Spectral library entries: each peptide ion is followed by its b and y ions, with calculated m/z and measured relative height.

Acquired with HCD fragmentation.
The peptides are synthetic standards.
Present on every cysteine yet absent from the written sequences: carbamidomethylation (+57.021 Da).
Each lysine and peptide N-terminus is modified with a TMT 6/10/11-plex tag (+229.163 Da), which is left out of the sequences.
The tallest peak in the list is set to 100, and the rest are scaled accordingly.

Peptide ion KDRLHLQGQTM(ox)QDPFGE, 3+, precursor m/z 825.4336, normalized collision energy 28
148.060 [4] [y(1)]
205.082 [4] [y(2)]
351.731 [7] [b(2)++]
352.150 [10] [y(3)]
449.203 [73] [y(4)]
486.324 [1] [b(4)++]
554.853 [10] [b(5)++]
564.230 [11] [y(5)]
611.395 [7] [b(6)++]
675.424 [16] [b(7)++]
692.289 [2] [y(6)]
702.455 [4] [b(2)]
703.935 [5] [b(8)++]
767.965 [18] [b(9)++]
818.488 [8] [b(10)++]
892.006 [11] [b(11)++]
956.035 [20] [b(12)++]
1013.549 [100] [b(13)++]

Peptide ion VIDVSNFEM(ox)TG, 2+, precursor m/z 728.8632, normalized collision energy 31
177.087 [14] [y(2)]
324.122 [23] [y(3)]
329.239 [17] [b(1)]
442.323 [13] [b(2)]
453.165 [11] [y(4)]
557.350 [52] [b(3)]
656.418 [54] [b(4)]
743.450 [38] [b(5)]
857.493 [100] [b(6)]
1004.561 [36] [b(7)]
1133.604 [58] [b(8)]

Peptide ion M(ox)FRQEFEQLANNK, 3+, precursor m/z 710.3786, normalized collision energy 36
302.684 [2] [y(3)++]
340.691 [3] [b(3)++]
376.276 [57] [y(1)]
377.206 [4] [b(1)]
394.745 [1] [y(5)++]
404.720 [1] [b(4)++]
458.774 [1] [y(6)++]
469.242 [6] [b(5)++]
490.319 [40] [y(2)]
524.274 [2] [b(2)]
542.776 [2] [b(6)++]
604.362 [81] [y(3)]
607.297 [14] [b(7)++]
671.327 [25] [b(8)++]
675.399 [100] [y(4)]
680.375 [3] [b(3)]
727.869 [12] [b(9)++]
788.483 [30] [y(5)]
803.431 [4] [y(11)++]
876.965 [19] [y(12)++]
916.541 [20] [y(6)]
937.476 [5] [b(5)]
1045.584 [7] [y(7)]
1192.652 [8] [y(8)]
1213.587 [4] [b(7)]
1321.695 [3] [y(9)]
1341.646 [3] [b(8)]
1449.754 [2] [y(10)]
1752.923 [4] [y(12)]

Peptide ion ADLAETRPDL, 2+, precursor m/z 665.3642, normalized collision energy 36
132.102 [1] [y(1)]
247.129 [3] [y(2)]
301.207 [13] [b(1)]
344.182 [32] [y(3)]
416.234 [63] [b(2)]
493.777 [47] [b(7)++]
500.283 [3] [y(4)]
529.318 [24] [b(3)]
542.303 [2] [b(8)++]
599.817 [100] [b(9)++]
600.355 [57] [b(4)]
601.330 [65] [y(5)]
729.398 [81] [b(5)]
801.410 [22] [y(7)]
830.446 [15] [b(6)]
914.494 [54] [y(8)]
986.547 [3] [b(7)]
1029.521 [20] [y(9)]

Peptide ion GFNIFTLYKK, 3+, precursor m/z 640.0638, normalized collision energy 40
287.192 [37] [b(1)]
367.270 [6] [y(2)++]
376.276 [63] [y(1)]
434.260 [31] [b(2)]
448.802 [17] [y(3)++]
505.344 [13] [y(4)++]
548.303 [100] [b(3)]
555.868 [15] [y(5)++]
629.402 [21] [y(6)++]
661.387 [62] [b(4)]
685.944 [7] [y(7)++]
733.534 [24] [y(2)]
742.966 [8] [y(8)++]
771.958 [10] [b(9)++]
808.456 [33] [b(5)]
816.500 [5] [y(9)++]
896.597 [29] [y(3)]
909.503 [32] [b(6)]
1009.681 [16] [y(4)]
1022.587 [18] [b(7)]
1110.729 [20] [y(5)]
1185.651 [11] [b(8)]
1257.797 [20] [y(6)]
1370.881 [3] [y(7)]

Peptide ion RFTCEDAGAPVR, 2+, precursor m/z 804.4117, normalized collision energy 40
175.119 [100] [y(1)]
371.240 [9] [y(3)]
386.271 [14] [b(1)]
519.747 [18] [b(6)++]
570.336 [92] [y(6)]
583.777 [18] [b(8)++]
619.295 [23] [b(9)++]
685.363 [8] [y(7)]
923.461 [9] [b(5)]
974.436 [9] [y(9)]
1038.488 [39] [b(6)]
1075.484 [9] [y(10)]
1166.546 [15] [b(8)]
1222.552 [20] [y(11)]
1237.583 [12] [b(9)]

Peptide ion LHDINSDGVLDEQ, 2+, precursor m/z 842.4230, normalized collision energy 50
147.076 [4] [y(1)]
343.254 [54] [b(1)]
455.253 [1] [b(6)++]
480.313 [29] [b(2)]
512.767 [2] [b(7)++]
595.340 [100] [b(3)]
708.424 [6] [b(4)]
822.467 [4] [b(5)]
1024.526 [3] [b(7)]
1081.548 [1] [b(8)]

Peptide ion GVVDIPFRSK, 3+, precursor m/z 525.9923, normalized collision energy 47
287.192 [24] [b(1)]
310.208 [2] [y(3)++]
376.276 [14] [y(1)]
383.742 [1] [y(4)++]
386.260 [40] [b(2)]
432.269 [11] [y(5)++]
463.308 [28] [y(2)]
485.328 [17] [b(3)]
488.811 [31] [y(6)++]
557.335 [1] [b(8)++]
600.355 [100] [b(4)]
713.440 [8] [b(5)]
766.477 [1] [y(4)]
863.530 [5] [y(5)]
976.614 [2] [y(6)]
1091.641 [1] [y(7)]

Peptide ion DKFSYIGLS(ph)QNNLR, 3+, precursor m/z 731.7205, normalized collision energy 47
175.119 [100] [y(1)]
288.203 [20] [y(2)]
345.197 [78] [b(1)]
351.731 [22] [b(2)++]
402.246 [16] [y(3)]
425.265 [32] [b(3)++]
468.781 [93] [b(4)++]
516.289 [11] [y(4)]
550.313 [68] [b(5)++]
606.855 [22] [b(6)++]
635.366 [43] [b(7)++]
644.347 [11] [y(5)]
691.908 [5] [b(8)++]
702.455 [6] [b(2)]
849.523 [3] [b(3)]
936.555 [9] [b(4)]
1099.619 [7] [b(5)]
1269.724 [3] [b(7)]

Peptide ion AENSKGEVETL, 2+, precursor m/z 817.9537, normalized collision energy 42
132.102 [5] [y(1)]
233.150 [6] [y(2)]
301.207 [32] [b(1)]
430.250 [33] [b(2)]
494.795 [13] [b(5)++]
523.306 [14] [b(6)++]
544.293 [21] [b(3)]
587.827 [100] [b(7)++]
603.332 [12] [y(9)++]
631.325 [13] [b(4)]
637.361 [22] [b(8)++]
701.883 [35] [b(9)++]
752.406 [6] [b(10)++]
1004.583 [4] [y(7)]
1045.604 [2] [b(6)]
1091.615 [6] [y(8)]
1174.647 [4] [b(7)]
1205.657 [3] [y(9)]
1334.700 [3] [y(10)]